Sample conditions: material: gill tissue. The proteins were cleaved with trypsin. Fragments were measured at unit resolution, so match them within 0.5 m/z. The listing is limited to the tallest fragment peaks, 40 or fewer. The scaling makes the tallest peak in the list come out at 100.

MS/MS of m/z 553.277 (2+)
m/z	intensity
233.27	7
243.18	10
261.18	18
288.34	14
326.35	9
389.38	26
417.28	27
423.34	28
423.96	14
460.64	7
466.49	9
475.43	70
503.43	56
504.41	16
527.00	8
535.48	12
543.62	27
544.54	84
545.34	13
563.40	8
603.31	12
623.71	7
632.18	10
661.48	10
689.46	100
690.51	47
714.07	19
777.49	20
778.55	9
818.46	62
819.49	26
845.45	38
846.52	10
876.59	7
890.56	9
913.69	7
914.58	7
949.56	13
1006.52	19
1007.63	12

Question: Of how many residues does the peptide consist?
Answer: Its length is 9 residues.

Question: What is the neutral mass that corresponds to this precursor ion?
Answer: 1104.539 Da; that is (m/z − 1.00728) times 2.

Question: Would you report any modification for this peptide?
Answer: No modification to report.

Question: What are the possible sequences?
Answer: VGMEWNTIR (high, 99%)

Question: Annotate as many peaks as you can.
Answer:
ion	m/z
y2	288.34
y3	389.38
b4	417.28
y7++	475.43
y4	503.43
y4 13C	504.41
precursor-H2O++	544.54
b5	603.31
y5	689.46
y5 13C	690.51
y6 or b7	818.46
b8-H2O	913.69
b8-NH3	914.58
y7	949.56
y8	1006.52
y8 13C	1007.63

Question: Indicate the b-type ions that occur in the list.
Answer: b4 and b5.

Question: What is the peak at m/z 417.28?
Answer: m/z 417.28 corresponds to b4, i.e. the first 4 residues (VGME), charge 1+.